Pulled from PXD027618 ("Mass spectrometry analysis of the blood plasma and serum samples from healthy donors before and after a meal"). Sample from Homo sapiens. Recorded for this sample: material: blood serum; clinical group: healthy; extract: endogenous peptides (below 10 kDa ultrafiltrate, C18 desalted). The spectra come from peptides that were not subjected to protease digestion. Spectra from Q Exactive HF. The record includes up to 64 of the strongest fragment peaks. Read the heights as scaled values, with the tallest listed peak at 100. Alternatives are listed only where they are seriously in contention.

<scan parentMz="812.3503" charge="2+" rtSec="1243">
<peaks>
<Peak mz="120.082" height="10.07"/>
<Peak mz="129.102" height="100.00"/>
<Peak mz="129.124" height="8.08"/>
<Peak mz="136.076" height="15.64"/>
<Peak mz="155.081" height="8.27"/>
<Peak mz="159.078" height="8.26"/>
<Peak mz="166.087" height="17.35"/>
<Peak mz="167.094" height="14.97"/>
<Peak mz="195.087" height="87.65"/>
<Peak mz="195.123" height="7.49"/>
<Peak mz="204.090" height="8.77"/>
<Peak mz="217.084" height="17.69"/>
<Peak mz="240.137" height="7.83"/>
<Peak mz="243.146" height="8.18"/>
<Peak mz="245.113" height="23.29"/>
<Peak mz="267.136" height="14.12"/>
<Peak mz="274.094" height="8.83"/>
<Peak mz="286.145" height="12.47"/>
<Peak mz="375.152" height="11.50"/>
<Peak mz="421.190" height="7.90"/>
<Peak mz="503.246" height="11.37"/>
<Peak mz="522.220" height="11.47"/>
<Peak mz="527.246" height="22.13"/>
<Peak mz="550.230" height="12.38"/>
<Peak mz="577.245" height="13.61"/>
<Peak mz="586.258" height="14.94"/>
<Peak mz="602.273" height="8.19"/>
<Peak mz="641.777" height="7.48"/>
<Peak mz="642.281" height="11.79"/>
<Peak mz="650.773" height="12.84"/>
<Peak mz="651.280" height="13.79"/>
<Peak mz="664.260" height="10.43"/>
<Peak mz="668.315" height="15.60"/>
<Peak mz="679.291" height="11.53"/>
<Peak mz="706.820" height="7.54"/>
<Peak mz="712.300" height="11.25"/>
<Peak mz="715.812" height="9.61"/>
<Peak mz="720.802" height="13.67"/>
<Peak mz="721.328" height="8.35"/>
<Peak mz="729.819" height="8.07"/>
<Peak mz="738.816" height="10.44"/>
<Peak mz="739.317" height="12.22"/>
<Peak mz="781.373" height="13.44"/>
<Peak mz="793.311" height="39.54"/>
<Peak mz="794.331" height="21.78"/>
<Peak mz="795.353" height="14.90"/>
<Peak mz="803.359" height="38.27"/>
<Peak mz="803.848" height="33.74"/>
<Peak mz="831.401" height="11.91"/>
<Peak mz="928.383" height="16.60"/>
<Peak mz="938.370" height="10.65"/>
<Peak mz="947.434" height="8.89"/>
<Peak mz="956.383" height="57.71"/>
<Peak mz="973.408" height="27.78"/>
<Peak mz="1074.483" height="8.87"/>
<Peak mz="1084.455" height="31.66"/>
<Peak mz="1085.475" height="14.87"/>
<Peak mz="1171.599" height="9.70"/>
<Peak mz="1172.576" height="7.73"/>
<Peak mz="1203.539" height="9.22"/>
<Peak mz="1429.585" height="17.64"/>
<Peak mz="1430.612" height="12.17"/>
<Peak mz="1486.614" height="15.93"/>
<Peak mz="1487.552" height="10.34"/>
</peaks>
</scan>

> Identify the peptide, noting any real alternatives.
HGPEENEYKSEGTF - very strong

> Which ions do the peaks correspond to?
120.082 imm(F)
136.076 imm(Y)
155.081 int(GP)
159.078 int(GT)
166.087 y1
167.094 a2
195.087 b2
217.084 int(SE)
267.136 y2
375.152 int(SEGT)
421.190 b4
522.220 y5-H2O
550.230 b5
577.245 b10-H2O^2+
586.258 b10^2+
602.273 y10^2+
641.777 b11-H2O^2+
642.281 b11-NH3^2+
650.773 b11^2+
651.280 y6-NH3
664.260 b6
668.315 y6
679.291 b12^2+
706.820 y12-NH3^2+
720.802 b13-H2O^2+
721.328 b13-NH3^2+
729.819 b13^2+
793.311 b7
803.359 precursor-H2O^2+
803.848 precursor-NH3^2+
831.401 y7
928.383 a8
938.370 b8-H2O
956.383 b8
1074.483 y9
1084.455 b9
1085.475 b9 isotope
1203.539 y10
1429.585 y12
1430.612 y12 isotope
1486.614 y13